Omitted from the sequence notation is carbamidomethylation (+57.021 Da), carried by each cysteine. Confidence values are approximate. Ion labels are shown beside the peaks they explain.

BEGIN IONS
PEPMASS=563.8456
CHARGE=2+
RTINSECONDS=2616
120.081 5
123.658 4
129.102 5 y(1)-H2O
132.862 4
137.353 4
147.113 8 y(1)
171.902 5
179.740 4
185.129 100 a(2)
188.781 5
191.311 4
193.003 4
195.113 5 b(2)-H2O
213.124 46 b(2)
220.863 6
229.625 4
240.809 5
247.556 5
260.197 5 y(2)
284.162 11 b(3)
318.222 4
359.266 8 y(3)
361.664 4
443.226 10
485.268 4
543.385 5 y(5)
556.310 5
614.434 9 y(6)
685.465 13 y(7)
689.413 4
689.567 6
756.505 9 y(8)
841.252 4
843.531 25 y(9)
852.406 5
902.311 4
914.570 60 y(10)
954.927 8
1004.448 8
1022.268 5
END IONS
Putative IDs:
- (+42.01)-AVASAAAALVLK, 0.99
Modifications: acetylation on the N-terminus | Molecular formula: C51H91N13O15 | Theoretical neutral mass: 1125.6758 Da | Precursor error: +0.8 ppm | Intensity explained: 70% | Bonds covered: 9 of 11 | Protein match: Talin-1 (TLN1, Q9Y490) | Location: 674-685 | Observed mass: 1125.677 Da | Order not fixed by the main ion series: A1-V2, A8-L9

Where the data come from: Species sampled: Homo sapiens. The protease used was trypsin. Spectra were acquired by HCD fragmentation.